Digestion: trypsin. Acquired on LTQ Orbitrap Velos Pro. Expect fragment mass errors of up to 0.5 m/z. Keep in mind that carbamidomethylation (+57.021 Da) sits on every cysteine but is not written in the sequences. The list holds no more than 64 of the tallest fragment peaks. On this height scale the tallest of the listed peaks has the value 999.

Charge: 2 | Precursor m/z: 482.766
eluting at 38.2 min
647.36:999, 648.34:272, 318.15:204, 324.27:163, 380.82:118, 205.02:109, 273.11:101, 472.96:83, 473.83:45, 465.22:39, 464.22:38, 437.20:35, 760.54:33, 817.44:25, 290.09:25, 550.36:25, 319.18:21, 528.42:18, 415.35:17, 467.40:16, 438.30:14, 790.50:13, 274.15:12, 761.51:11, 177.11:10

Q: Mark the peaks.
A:
  437.20 y3
  550.36 y4
  647.36 y5
  324.27 y5++
  760.54 y6
  380.82 y6++
  817.44 y7
  205.02 b2
  318.15 b3
  528.42 b5
  790.50 b7
  273.11 y2-NH3
  177.11 a2
  438.30 y3 13C
  648.34 y5 13C
  761.51 y6 13C

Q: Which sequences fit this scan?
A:
#1 FGLPLFDR	0.99

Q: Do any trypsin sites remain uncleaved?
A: Missed sites: 0.

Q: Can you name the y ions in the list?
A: y3, y4, y5, y6 and y7.

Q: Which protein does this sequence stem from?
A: Uncharacterized membrane protein Rv2637 (Rv2637, P9WP07), residues 79 to 86.

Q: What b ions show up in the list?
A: b2, b3, b5 and b7.